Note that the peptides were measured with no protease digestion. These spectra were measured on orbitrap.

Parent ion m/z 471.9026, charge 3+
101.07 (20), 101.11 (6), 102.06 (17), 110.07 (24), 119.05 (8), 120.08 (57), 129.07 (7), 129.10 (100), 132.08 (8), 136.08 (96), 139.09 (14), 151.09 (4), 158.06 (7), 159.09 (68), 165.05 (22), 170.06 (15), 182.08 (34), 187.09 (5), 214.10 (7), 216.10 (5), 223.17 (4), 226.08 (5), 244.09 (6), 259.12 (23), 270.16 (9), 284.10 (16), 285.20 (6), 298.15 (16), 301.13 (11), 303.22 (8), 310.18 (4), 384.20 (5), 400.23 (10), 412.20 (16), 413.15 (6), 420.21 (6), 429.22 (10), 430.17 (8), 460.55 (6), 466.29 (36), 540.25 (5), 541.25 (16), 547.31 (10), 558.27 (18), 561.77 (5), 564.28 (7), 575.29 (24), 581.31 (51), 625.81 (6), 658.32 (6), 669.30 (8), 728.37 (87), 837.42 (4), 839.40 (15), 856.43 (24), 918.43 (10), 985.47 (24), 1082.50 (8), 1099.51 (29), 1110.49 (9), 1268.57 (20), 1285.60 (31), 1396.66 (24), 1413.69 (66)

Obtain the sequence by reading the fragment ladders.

Precursor m/z 471.9026 at 3+ works out to 1412.686 Da neutral mass.

y series, read from the C-terminus, beginning at water plus a proton (19.018):
y1 182.08: +163.06 = Y
y2 310.18: +128.10 = K
y4 581.31: +271.13 = possibly D + R (order not shown)
y5 728.37: +147.06 = F
y6 856.43: +128.06 = Q
y7 985.47: +129.04 = E
y8 1099.51: +114.04 = N
y9 1285.60: +186.09 = W
Beyond the last y ion, up to the whole peptide (MH+): 128.09 = K

Beginning at a proton (1.007), read the b ions from the N-terminus:
b(n) 429.22: +428.21 = an unassigned stretch
b(n) 558.27: +129.05 = E

Sequence with mass gaps: KWNEQF<271.13>KY.

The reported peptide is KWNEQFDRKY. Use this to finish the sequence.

271.13 Da is DR, whose residues add up to 271.128.
Total: 1412.684 Da calculated, 1412.686 Da from the precursor.

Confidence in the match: very strong, 99%
Assignments: 101.07 [imm(Q)]; 101.11 [a1+]; 102.06 [imm(E)]; 120.08 [imm(F)]; 136.08 [imm(Y)]; 159.09 [imm(W)]; 182.08 [y1+]; 216.10 [int. NE-CO]; 226.08 [int. NE-H2O]; 244.09 [int. NE]; 285.20 [int. RK]; 298.15 [b2-NH3+]; 301.13 [int. WN]; 310.18 [y2+]; 400.23 [int. DRK]; 412.20 [b3-NH3+]; 420.21 [y6-NH3++]; 429.22 [b3+]; 430.17 [int. WNE]; 540.25 [b4-H2O+]; 541.25 [b4-NH3+]; 558.27 [b4+]; 564.28 [y4-NH3+]; 581.31 [y4+]; 669.30 [b5-NH3+]; 728.37 [y5+]; 839.40 [y6-NH3+]; 856.43 [y6+]; 985.47 [y7+]; 1082.50 [y8-NH3+]; 1099.51 [y8+]; 1268.57 [y9-NH3+]; 1285.60 [y9+]; 1413.69 [parent+]